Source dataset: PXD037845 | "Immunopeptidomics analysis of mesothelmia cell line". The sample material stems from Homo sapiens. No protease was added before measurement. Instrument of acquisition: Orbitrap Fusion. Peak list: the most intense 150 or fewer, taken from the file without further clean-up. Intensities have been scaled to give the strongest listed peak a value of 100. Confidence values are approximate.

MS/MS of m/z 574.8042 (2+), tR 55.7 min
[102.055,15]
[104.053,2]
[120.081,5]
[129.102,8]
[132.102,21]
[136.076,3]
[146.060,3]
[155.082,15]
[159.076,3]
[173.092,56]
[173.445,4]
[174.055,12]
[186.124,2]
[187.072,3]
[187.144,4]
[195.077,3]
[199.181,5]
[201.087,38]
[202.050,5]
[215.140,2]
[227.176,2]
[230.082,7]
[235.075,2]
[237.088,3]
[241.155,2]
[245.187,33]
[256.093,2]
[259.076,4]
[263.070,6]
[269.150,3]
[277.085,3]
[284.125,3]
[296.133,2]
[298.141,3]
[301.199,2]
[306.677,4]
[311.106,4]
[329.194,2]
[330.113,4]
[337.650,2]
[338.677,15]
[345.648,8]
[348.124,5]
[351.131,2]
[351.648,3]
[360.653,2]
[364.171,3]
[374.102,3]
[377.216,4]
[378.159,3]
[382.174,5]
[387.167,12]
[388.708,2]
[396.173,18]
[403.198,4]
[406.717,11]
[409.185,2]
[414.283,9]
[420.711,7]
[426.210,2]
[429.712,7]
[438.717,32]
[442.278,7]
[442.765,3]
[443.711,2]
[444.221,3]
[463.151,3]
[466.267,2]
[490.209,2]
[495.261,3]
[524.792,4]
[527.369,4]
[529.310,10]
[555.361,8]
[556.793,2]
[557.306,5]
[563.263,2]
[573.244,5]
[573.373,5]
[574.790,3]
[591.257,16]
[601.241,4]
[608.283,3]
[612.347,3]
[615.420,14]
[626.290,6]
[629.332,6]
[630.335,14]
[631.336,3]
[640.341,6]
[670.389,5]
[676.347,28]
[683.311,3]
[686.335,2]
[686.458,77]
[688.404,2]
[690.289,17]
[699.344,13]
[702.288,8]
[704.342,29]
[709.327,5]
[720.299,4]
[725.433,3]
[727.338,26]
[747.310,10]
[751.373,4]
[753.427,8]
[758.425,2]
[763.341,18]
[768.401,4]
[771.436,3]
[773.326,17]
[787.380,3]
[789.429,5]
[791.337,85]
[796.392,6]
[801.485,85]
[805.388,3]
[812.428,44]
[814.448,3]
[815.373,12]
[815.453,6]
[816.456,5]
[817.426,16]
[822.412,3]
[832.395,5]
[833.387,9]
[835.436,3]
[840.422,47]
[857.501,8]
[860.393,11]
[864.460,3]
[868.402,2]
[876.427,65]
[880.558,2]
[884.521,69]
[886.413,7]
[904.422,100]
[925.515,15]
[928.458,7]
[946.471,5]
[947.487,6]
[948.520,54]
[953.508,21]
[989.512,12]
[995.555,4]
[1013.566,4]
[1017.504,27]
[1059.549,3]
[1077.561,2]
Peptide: AEM(ox)DARTILL
Reliability: 99%
Other candidates: n/a
Molecular formula: C48H85N13O17S
Monoisotopic mass: 1147.5907 Da
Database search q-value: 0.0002
From protein: Ras GTPase-activating-like protein IQGAP1 (IQGAP1, P46940)
Species: Homo sapiens
Observed mass: 1147.594 Da
Order not fixed by the main ion series: none
What each peak is:
132.102  y1 +L
245.187  y2 +L
615.420  y5 +RTI
686.458  y6 +A
801.485  y7 +D
948.520  y8 +M(ox)
1077.561  y9 +E
201.087  b2 +AE
348.124  b3 +M(ox)
463.151  b4 +D
690.289  b6 +AR
345.648  b6^2+
791.337  b7 +T
396.173  b7^2+
904.422  b8 +I
1017.504  b9 +L
227.176  y2-H2O
884.521  y8-CH4SO
1013.566  y9-CH4SO
1059.549  y9-H2O
284.125  b3-CH4SO
330.113  b3-H2O
626.290  b6-CH4SO
727.338  b7-CH4SO
773.326  b7-H2O
387.167  b7-H2O^2+
840.422  b8-CH4SO
886.413  b8-H2O
443.711  b8-H2O^2+
953.508  b9-CH4SO
173.092  a2
763.341  a7
876.427  a8
989.512  a9
159.076  int. DA-CO
187.072  int. DA
187.144  int. TI-CO
215.140  int. TI
235.075  int. M(ox)D-CO
259.076  int. EM(ox)-H2O
263.070  int. M(ox)D
277.085  int. EM(ox)
329.194  int. ART
442.278  int. ARTI
444.221  int. DART
490.209  int. M(ox)DAR
102.055  imm E
104.053  imm M